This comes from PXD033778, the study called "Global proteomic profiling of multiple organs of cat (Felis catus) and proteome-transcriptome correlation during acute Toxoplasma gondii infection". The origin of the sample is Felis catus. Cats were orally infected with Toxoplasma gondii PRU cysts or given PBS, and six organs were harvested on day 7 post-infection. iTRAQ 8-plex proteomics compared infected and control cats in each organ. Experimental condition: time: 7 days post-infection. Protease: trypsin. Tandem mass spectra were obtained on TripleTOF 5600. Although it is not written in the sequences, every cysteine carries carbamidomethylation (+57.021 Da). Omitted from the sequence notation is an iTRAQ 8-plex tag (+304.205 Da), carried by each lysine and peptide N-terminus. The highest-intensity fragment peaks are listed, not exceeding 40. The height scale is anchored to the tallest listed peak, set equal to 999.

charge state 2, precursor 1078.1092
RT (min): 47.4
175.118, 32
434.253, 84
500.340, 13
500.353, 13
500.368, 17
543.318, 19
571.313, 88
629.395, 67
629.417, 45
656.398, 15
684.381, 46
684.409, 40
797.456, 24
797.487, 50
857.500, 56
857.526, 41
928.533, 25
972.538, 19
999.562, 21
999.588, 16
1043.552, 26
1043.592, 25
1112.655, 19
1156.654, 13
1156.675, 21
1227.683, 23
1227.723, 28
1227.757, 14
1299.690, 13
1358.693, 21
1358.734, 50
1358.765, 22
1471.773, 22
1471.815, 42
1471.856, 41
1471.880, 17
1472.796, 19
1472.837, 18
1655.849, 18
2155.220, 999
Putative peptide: EHLLMALADLDELLVR (99%)
Modifications: only the fixed ones
Backbone bonds with an ion: 12 of 15
Protein match: Heparan sulfate proteoglycan 2 (HSPG2, A0ABI8AJX6)
Location: 1496-1511
Organism: Felis catus
Neutral mass: 2154.204 Da
Order taken from the database: L10-D11, L13-V15
Identified fragments:
571.313	b2
434.253	b1
629.395	y5
857.500	y7
1358.734	y12
797.487	b4
1471.815	y13
684.409	b3
175.118	y1
1043.592	y9
928.533	b5
1227.683	y11
999.562	b6
1112.655	b7
543.318	a2
972.538	y8
1655.849	b12
656.398	a3
1156.654	y10
500.353	y4